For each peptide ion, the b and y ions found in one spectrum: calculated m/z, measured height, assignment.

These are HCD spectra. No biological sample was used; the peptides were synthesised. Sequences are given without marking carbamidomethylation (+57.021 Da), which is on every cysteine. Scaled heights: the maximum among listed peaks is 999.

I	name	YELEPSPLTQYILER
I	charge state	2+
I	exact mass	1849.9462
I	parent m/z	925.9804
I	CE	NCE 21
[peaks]
175.1190 (40) [y1+] 293.1132 (320) [b2+] 304.1616 (40) [y2+]
406.1973 (280) [b3+] 417.2456 (100) [y3+] 530.3297 (30) [y4+]
535.2399 (939) [b4+] 566.8217 (50) [y9++] 632.2926 (30) [b5+]
658.8641 (519) [y11++] 693.3930 (40) [y5+] 719.3246 (90) [b6+]
723.3854 (120) [y12++] 779.9274 (200) [y13++] 821.4516 (30) [y6+]
844.4487 (20) [y14++] 922.4993 (70) [y7+] 929.4615 (30) [b8+]
1030.5092 (10) [b9+] 1132.6361 (180) [y9+] 1158.5677 (20) [b10+]
1219.6681 (40) [y10+] 1316.7208 (999) [y11+] 1321.6311 (10) [b11+]
1434.7151 (20) [b12+] 1445.7634 (60) [y12+] 1558.8475 (20) [y13+]
//

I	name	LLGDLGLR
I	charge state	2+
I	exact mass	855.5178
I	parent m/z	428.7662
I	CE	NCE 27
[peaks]
175.1190 (20) [y1+] 227.1754 (200) [b2+] 284.1969 (20) [b3+]
345.2245 (50) [y3+] 372.2242 (30) [y7++] 399.2238 (20) [b4+]
458.3085 (250) [y4+] 573.3355 (50) [y5+] 630.3569 (999) [y6+]
743.4410 (190) [y7+]
//

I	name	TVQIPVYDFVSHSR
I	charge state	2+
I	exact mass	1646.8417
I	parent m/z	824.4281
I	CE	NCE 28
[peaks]
175.1190 (20) [y1+] 201.1234 (140) [b2+] 329.1819 (709) [b3+]
442.2660 (100) [b4+] 486.2419 (30) [y4+] 585.3104 (20) [y5+]
603.7988 (220) [y10++] 660.3408 (60) [y11++] 724.3701 (20) [y12++]
732.3787 (70) [y6+] 737.3723 (20) [b13++] 847.4057 (30) [y7+]
1010.4690 (70) [y8+] 1109.5375 (30) [y9+] 1206.5902 (999) [y10+]
1319.6743 (80) [y11+] 1447.7328 (30) [y12+]
//

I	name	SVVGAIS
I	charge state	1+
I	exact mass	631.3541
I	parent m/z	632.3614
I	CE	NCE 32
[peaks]
187.1077 (687) [b2+] 219.1339 (301) [y2+] 286.1761 (172) [b3+]
290.1711 (21) [y3+] 343.1976 (462) [b4+] 347.1925 (75) [y4+]
414.2347 (999) [b5+] 446.2609 (129) [y5+] 527.3188 (97) [b6+]
//